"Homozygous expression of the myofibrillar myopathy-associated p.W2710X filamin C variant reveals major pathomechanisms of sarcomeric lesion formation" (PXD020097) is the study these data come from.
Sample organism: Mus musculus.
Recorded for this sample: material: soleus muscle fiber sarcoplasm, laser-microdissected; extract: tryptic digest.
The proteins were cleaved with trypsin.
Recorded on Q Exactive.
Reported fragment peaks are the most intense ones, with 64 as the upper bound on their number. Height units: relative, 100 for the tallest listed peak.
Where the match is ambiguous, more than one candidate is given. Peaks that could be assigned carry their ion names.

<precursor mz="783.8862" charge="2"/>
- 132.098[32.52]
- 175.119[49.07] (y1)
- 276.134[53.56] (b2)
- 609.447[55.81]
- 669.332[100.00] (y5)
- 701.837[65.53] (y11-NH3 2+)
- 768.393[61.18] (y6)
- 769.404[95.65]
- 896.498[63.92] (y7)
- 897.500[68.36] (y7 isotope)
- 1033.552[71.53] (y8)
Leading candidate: FQEEHKVEEVHR
Probability: 99%
Next best: none in contention
Monoisotopic mass: 1565.7587 Da | Error: -0.5 ppm | Intensity explained: 74% | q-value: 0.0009 | Taxon: Mus musculus | Neutral mass: 1565.758 Da